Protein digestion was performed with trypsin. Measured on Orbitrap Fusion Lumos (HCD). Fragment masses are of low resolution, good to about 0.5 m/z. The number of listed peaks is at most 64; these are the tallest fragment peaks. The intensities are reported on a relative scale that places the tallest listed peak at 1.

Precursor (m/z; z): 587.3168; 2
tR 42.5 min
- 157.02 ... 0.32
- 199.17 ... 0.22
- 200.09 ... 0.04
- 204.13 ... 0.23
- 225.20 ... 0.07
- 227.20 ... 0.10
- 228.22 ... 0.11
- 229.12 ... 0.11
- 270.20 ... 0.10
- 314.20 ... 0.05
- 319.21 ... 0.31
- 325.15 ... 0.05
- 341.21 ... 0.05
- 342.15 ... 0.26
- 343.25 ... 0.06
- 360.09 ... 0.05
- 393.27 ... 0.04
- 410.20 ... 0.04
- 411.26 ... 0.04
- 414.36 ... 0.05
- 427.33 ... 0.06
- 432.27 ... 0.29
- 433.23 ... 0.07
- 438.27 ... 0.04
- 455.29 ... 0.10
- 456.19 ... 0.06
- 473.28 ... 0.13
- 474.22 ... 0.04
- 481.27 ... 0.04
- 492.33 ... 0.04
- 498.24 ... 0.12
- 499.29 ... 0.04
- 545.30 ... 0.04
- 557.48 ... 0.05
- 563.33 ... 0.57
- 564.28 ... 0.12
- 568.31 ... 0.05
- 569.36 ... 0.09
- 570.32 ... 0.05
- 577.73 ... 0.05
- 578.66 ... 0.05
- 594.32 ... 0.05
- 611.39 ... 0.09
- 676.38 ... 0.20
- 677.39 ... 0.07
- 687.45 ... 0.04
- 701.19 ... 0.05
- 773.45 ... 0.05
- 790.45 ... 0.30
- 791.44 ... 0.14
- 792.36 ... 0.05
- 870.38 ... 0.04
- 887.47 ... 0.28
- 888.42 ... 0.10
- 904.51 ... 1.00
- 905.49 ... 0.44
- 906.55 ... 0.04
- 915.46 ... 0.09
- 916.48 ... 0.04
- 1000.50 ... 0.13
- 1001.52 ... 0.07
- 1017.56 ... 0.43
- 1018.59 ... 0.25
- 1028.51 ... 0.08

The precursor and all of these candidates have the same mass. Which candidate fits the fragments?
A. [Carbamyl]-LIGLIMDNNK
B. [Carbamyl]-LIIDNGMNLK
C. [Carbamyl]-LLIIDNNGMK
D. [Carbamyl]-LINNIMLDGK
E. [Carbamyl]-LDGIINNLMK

Option: D; peptide: [Carbamyl]-LINNIMLDGK. Matching the b and y ions to the spectrum gives 4 for A, 7 for B, 7 for C, 12 for D and 2 for E.

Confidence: fairly high
Fragment ions:
y2 204.13
y3 319.21
y4 432.27
y5 563.33
y6 676.38
y7 790.45
y8 904.51
y9 1017.56
b1 157.02
b2 270.20
b4 498.24
b5 611.39
y5-H2O 545.30
y7-NH3 773.45
y8-NH3 887.47
y9-NH3 1000.50
b4-NH3 481.27
b5-NH3 594.32
y4 isotope 433.23
b4 isotope 499.29
y5 isotope 564.28
y6 isotope 677.39
y7 isotope 791.44
y8-NH3 isotope 888.42
y8 isotope 905.49
y9-NH3 isotope 1001.52
y9 isotope 1018.59